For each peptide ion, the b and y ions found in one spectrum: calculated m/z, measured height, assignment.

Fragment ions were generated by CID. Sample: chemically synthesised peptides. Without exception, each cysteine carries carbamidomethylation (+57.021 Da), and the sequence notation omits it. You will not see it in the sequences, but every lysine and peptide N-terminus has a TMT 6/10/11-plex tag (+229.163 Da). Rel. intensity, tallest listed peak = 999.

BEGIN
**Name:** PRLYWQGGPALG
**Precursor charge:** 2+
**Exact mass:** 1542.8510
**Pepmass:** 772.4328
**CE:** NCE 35
Mass | Rel. Int. | Ion
357.213 | 30 | y4
414.235 | 30 | y5
471.256 | 40 | y6
483.324 | 10 | b2
537.308 | 60 | b6++
565.819 | 40 | b7++
594.330 | 130 | b8++
596.408 | 30 | b3
599.315 | 40 | y7
609.325 | 10 | y11++
642.856 | 210 | b9++
678.375 | 999 | b10++
734.917 | 779 | b11++
759.471 | 50 | b4
945.551 | 60 | b5
1073.609 | 90 | b6
1130.631 | 30 | b7
1187.652 | 90 | b8
1217.643 | 10 | y11
1355.742 | 20 | b10
END

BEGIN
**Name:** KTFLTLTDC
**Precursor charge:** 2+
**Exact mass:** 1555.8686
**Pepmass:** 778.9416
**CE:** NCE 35
Mass | Rel. Int. | Ion
294.075 | 30 | y2
395.123 | 30 | y3
474.818 | 140 | b4++
508.207 | 20 | y4
525.342 | 240 | b5++
581.884 | 320 | b6++
587.428 | 50 | b1
609.255 | 20 | y5
632.407 | 330 | b7++
688.476 | 30 | b2
689.921 | 999 | b8++
722.339 | 10 | y6
835.544 | 50 | b3
948.628 | 110 | b4
1049.676 | 90 | b5
1162.760 | 80 | b6
1263.808 | 40 | b7
1378.835 | 20 | b8
END

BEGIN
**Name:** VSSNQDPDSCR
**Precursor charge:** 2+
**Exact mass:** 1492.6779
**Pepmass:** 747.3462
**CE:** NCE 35
Mass | Rel. Int. | Ion
329.239 | 30 | b1
416.271 | 20 | b2
422.182 | 280 | y3
503.303 | 10 | b3
617.346 | 40 | b4
634.261 | 989 | y5
860.431 | 999 | b6
991.390 | 10 | y8
1072.511 | 190 | b8
1078.422 | 20 | y9
1165.454 | 60 | y10
1319.573 | 10 | b10
END

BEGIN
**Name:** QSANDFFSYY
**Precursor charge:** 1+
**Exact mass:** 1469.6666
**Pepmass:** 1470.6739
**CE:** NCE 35
Mass | Rel. Int. | Ion
445.261 | 40 | b2
516.298 | 60 | b3
630.341 | 110 | b4
745.368 | 999 | b5
892.436 | 450 | b6
1039.505 | 659 | b7
1126.537 | 450 | b8
1289.600 | 509 | b9
END

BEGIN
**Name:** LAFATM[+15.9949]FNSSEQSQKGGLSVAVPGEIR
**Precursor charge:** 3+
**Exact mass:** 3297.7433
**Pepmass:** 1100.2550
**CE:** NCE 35
Mass | Rel. Int. | Ion
414.291 | 20 | b2
561.360 | 20 | b3
571.320 | 100 | y5
632.397 | 20 | b4
670.388 | 20 | y6
733.445 | 20 | b5
741.425 | 30 | y7
756.459 | 20 | y13++
820.488 | 10 | y14++
840.494 | 10 | y8
864.004 | 20 | y15++
927.526 | 50 | y9
1027.548 | 10 | b7
1036.071 | 20 | y18++
1040.610 | 20 | y10
1073.056 | 40 | b15++
1079.587 | 999 | y19++
1136.608 | 20 | y20++
1154.653 | 60 | y12
1186.620 | 10 | b18++
1210.143 | 10 | y21++
1230.136 | 10 | b19++
1279.670 | 20 | b20++
1283.660 | 50 | y22++
1315.655 | 50 | b10
1334.184 | 30 | y23++
1364.723 | 110 | b22++
1369.703 | 20 | y24++
1478.755 | 30 | y26++
1506.281 | 20 | b25++
1572.757 | 20 | b12
END

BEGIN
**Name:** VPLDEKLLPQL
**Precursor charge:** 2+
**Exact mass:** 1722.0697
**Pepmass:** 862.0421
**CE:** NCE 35
Mass | Rel. Int. | Ion
329.239 | 170 | b1
357.213 | 110 | y3
470.297 | 20 | y4
539.375 | 10 | b3
570.855 | 50 | b6++
627.397 | 260 | b7++
654.402 | 230 | b4
683.939 | 999 | b8++
697.926 | 40 | y10++
732.466 | 40 | b9++
783.445 | 50 | b5
796.495 | 230 | b10++
940.639 | 30 | y6
1069.682 | 190 | y7
1140.703 | 20 | b6
1184.709 | 20 | y8
1253.787 | 50 | b7
1366.871 | 260 | b8
1394.846 | 360 | y10
END

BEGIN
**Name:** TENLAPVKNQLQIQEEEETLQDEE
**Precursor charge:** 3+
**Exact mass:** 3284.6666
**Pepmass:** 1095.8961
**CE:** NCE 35
Mass | Rel. Int. | Ion
331.218 | 10 | b1
392.130 | 30 | y3
460.260 | 20 | b2
520.189 | 110 | y4
574.303 | 60 | b3
633.273 | 60 | y5
656.405 | 160 | b8++
687.387 | 160 | b4
713.427 | 110 | b9++
734.320 | 100 | y6
758.425 | 430 | b5
777.456 | 190 | b10++
833.998 | 470 | b11++
855.477 | 20 | b6
863.363 | 80 | y7
898.028 | 559 | b12++
954.546 | 949 | b7
992.405 | 110 | y8
1018.599 | 490 | b14++
1083.120 | 110 | b15++
1121.448 | 50 | y9
1147.641 | 360 | b16++
1166.571 | 130 | y17++
1212.163 | 360 | b17++
1216.105 | 20 | y18++
1250.491 | 70 | y10
1264.632 | 909 | y19++
1276.684 | 599 | b18++
1300.151 | 280 | y20++
1327.208 | 450 | b19++
1356.693 | 50 | y21++
1378.549 | 140 | y11
1383.750 | 999 | b20++
1413.714 | 50 | y22++
1447.779 | 170 | b21++
1491.633 | 60 | y12
1505.293 | 80 | b22++
1619.692 | 60 | y13
1732.776 | 20 | y14
1860.834 | 10 | y15
1974.877 | 20 | y16
END

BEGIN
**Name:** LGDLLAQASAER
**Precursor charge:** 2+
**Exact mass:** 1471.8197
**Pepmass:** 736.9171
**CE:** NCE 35
Mass | Rel. Int. | Ion
343.254 | 70 | b1
375.199 | 10 | y3
400.276 | 50 | b2
462.231 | 30 | y4
515.303 | 859 | b3
533.268 | 60 | y5
628.387 | 200 | b4
661.326 | 50 | y6
741.471 | 190 | b5
812.508 | 160 | b6
845.448 | 140 | y8
940.567 | 180 | b7
958.532 | 999 | y9
1011.604 | 110 | b8
1073.559 | 60 | y10
1098.636 | 60 | b9
1130.580 | 310 | y11
1169.673 | 30 | b10
1298.715 | 170 | b11
END

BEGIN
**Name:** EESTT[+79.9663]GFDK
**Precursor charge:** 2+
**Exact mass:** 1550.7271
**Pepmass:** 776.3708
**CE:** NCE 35
Mass | Rel. Int. | Ion
359.213 | 70 | b1
376.276 | 470 | y1
488.255 | 110 | b2
489.231 | 30 | y6++
491.303 | 80 | y2
575.287 | 30 | b3
597.268 | 50 | y8++
638.371 | 40 | y3
676.335 | 50 | b4
695.393 | 999 | y4
857.349 | 30 | b5
876.407 | 20 | y5
1061.439 | 60 | b7
1064.486 | 70 | y7
1176.466 | 260 | b8
1193.529 | 20 | y8
END

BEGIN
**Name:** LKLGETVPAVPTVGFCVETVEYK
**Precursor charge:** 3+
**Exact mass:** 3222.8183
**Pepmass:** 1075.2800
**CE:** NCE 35
Mass | Rel. Int. | Ion
343.254 | 22 | b1
376.276 | 100 | y1
435.812 | 11 | b4++
499.274 | 11 | y6++
500.334 | 89 | b5++
539.339 | 100 | y2
548.808 | 22 | y7++
550.858 | 189 | b6++
600.392 | 544 | b7++
628.823 | 11 | y8++
648.918 | 78 | b8++
668.382 | 200 | y3
684.437 | 444 | b9++
700.512 | 33 | b2
702.358 | 22 | y9++
733.971 | 999 | b10++
767.450 | 100 | y4
780.402 | 44 | y11++
782.497 | 22 | b11++
813.596 | 22 | b3
830.926 | 33 | y12++
833.021 | 55 | b12++
868.498 | 178 | y5
870.618 | 100 | b4
879.453 | 477 | y13++
882.555 | 111 | b13++
911.066 | 78 | b14++
928.987 | 100 | y14++
964.505 | 44 | y15++
984.600 | 122 | b15++
997.540 | 255 | y6
999.660 | 100 | b5
1013.032 | 200 | y16++
1062.566 | 22 | y17++
1096.609 | 89 | y7
1100.708 | 67 | b6
1113.090 | 33 | y18++
1114.150 | 55 | b17++
1177.611 | 22 | y19++
1178.671 | 122 | b18++
1199.776 | 400 | b7
1229.195 | 100 | b19++
1256.639 | 144 | y8
1262.664 | 11 | y21++
1278.729 | 78 | b20++
1343.250 | 144 | b21++
1367.866 | 78 | b9
1403.708 | 78 | y9
1424.782 | 33 | b22++
1441.293 | 11 | y22++
1460.729 | 255 | y10
1466.935 | 444 | b10
1559.798 | 22 | y11
1563.987 | 44 | b11
1660.845 | 22 | y12
1665.035 | 11 | b12
1757.898 | 300 | y13
1764.104 | 22 | b13
1821.125 | 11 | b14
END